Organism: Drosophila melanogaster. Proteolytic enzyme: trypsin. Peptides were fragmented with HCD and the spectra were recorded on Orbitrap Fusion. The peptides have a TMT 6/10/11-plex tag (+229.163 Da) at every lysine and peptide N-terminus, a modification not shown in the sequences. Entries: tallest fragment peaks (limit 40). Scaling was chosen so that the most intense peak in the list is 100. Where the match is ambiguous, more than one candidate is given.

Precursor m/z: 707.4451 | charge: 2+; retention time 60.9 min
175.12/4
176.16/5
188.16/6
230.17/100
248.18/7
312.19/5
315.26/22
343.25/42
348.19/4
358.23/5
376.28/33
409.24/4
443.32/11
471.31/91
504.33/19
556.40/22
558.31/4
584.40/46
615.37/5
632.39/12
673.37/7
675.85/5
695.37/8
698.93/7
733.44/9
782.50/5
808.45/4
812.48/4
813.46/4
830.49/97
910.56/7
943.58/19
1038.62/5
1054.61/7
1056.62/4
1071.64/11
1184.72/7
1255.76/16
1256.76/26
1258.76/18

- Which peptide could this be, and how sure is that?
  LQLPTQQK - 0.99

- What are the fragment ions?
  intact tag (230.17); LPT internal (312.19); a1 (315.26); b1 (343.25); y1 (376.28); a2 (443.32); b2 (471.31); y2 (504.33); a3 (556.40); b3 (584.40); y3-NH3 (615.37); y3 (632.39); prec-NH3^2 (698.93); y4 (733.44); b5 (782.50); y5-H2O (812.48); y5-NH3 (813.46); y5 (830.49); b6 (910.56); y6 (943.58); b7 (1038.62); y7-NH3 (1054.61); y7 (1071.64)

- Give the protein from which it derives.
  Putative helicase Ski2 (tst, Q9BI21), residues 727 to 734.

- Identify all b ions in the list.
  b1, b2, b3, b5, b6 and b7.

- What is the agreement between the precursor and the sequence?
  The calculated value is m/z 707.4451, and the resulting error is 0.0 ppm.